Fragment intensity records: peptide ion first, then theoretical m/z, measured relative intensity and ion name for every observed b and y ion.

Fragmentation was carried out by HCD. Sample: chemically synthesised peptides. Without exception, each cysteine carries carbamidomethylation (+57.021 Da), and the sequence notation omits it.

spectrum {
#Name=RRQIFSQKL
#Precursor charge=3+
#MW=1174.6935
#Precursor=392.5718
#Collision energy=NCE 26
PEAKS
132.102: 25 y_1,
157.108: 2 b_2^2,
221.138: 4 b_3^2,
238.147: 1 y_4^2,
260.197: 10 y_2,
277.680: 4 b_4^2,
311.682: 1 y_5^2,
313.210: 2 b_2,
351.214: 17 b_5^2,
394.730: 54 b_6^2,
458.759: 96 b_7^2,
475.287: 3 y_4,
522.807: 100 b_8^2,
554.352: 1 b_4,
622.356: 2 y_5,
701.421: 1 b_5,
735.440: 1 y_6,
788.453: 1 b_6
}

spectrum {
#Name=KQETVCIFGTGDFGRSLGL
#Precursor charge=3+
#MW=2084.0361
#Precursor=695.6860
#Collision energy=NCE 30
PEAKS
132.102: 100 y_1,
189.123: 20 y_2,
373.679: 18 b_6^2,
430.221: 9 b_7^2,
461.243: 9 y_9^2,
487.251: 20 b_4,
511.767: 9 y_10^2,
586.320: 32 b_5,
602.362: 58 y_6,
613.812: 9 y_12^2,
746.350: 44 b_6,
749.430: 43 y_7,
859.434: 70 b_7,
864.457: 36 y_8,
921.479: 75 y_9,
1006.503: 25 b_8,
1063.524: 16 b_9,
1079.548: 40 y_11,
1226.616: 19 y_12
}

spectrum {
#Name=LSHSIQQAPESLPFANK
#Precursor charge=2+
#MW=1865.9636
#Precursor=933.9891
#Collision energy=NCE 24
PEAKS
261.156: 15 y_2,
332.193: 6 y_3,
338.182: 24 b_3,
425.214: 17 b_4,
538.298: 22 b_5,
576.314: 100 y_5,
666.357: 28 b_6,
776.430: 11 y_7,
794.416: 39 b_7,
833.931: 69 y_15^2,
860.936: 11 b_16^2,
865.453: 72 b_8,
877.447: 11 y_16^2,
1002.525: 81 y_9,
1073.563: 38 y_10,
1091.548: 6 b_10,
1178.580: 5 b_11,
1201.621: 22 y_11,
1291.664: 51 b_12,
1329.680: 33 y_12,
1529.796: 12 y_14,
1606.822: 4 b_15
}

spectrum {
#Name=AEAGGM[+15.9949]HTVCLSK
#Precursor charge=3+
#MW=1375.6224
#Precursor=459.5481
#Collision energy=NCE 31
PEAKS
147.113: 29 y_1,
201.087: 57 b_2,
234.145: 32 y_2,
347.229: 5 y_3,
422.721: 8 y_7^2,
496.239: 8 y_8^2,
507.260: 14 y_4,
524.749: 12 y_9^2,
553.260: 43 y_10^2,
588.779: 100 y_11^2,
606.328: 6 y_5,
653.300: 15 y_12^2,
707.376: 16 y_6,
844.435: 11 y_7
}

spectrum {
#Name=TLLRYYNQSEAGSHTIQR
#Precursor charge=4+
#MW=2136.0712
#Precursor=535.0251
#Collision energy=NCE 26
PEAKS
175.119: 2 y_1,
215.139: 18 b_2,
242.666: 1 b_4^2,
303.178: 2 y_2,
324.197: 1 b_5^2,
327.688: 3 y_5^2,
328.223: 1 b_3,
362.516: 1 y_10^3,
371.204: 2 y_6^2,
399.714: 7 y_7^2,
405.202: 1 y_11^3,
405.729: 1 b_6^2,
416.262: 2 y_3,
435.233: 17 y_8^2,
443.216: 1 y_12^3,
462.751: 3 b_7^2,
484.324: 2 b_4,
499.754: 15 y_9^2,
517.309: 6 y_4,
526.780: 9 b_8^2,
543.270: 39 y_10^2,
570.296: 2 b_9^2,
603.959: 9 y_15^3,
607.300: 7 y_11^2,
612.308: 1 b_16^3,
641.654: 100 y_16^3,
654.368: 3 y_5,
664.321: 5 y_12^2,
679.348: 9 y_17^3,
741.400: 2 y_6,
745.853: 1 y_13^2,
798.422: 4 y_7,
810.451: 6 b_6,
827.384: 1 y_14^2,
869.459: 3 y_8,
924.494: 6 b_7,
998.501: 1 y_9,
1052.552: 1 b_8,
1085.533: 1 y_10
}

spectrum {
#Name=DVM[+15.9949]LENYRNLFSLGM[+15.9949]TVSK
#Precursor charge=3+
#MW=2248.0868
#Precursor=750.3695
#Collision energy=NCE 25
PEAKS
147.113: 9 y_1,
215.103: 34 b_2,
234.145: 13 y_2,
362.138: 65 b_3,
376.205: 8 y_7^2,
419.721: 7 y_8^2,
434.261: 5 y_4,
475.222: 14 b_4,
493.255: 8 y_9^2,
519.240: 7 b_8^2,
576.261: 36 b_9^2,
581.296: 6 y_5,
604.265: 8 b_5,
632.803: 49 b_10^2,
638.318: 69 y_6,
684.869: 14 y_12^2,
706.337: 9 b_11^2,
751.402: 32 y_7,
766.401: 21 y_13^2,
823.422: 44 y_14^2,
834.906: 6 b_14^2,
838.434: 100 y_8,
887.943: 85 y_15^2,
944.485: 98 y_16^2,
985.502: 56 y_9,
1018.003: 93 y_17^2,
1037.472: 5 b_8,
1151.515: 24 b_9,
1212.629: 4 y_11,
1264.599: 18 b_10,
1411.667: 7 b_11,
1498.699: 4 b_12,
1916.888: 3 b_16
}